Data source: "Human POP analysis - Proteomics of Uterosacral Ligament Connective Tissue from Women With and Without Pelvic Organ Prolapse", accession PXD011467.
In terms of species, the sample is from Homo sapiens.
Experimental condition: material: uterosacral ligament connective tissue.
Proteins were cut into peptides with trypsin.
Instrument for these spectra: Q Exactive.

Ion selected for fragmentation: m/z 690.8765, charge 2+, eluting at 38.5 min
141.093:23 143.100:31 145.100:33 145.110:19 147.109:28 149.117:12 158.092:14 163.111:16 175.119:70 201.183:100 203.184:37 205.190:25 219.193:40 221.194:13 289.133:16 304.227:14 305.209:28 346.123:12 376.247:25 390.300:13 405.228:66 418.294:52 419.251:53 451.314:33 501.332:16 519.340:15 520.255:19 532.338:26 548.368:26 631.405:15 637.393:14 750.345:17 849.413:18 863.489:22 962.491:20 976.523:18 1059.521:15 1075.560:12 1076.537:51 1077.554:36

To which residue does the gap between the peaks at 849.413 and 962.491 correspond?
Gap of 113.078 observed, consistent with residue mass 113.084 for leucine or isoleucine (L/I).

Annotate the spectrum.
175.119 y1, 405.228 y3, 419.251 b1, 532.338 b2, 962.491 y8, 520.255 y4, 849.413 y7, 976.523 b6, 750.345 y6, 289.133 y2-NH3, 631.405 b3, 158.092 y1-NH3, 346.123 internal TED

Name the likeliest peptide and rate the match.
[iTRAQ8plex]-NLVTEDVMR - 99%

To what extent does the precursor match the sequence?
By calculation the m/z is 690.8766, which means an error of -0.1 ppm.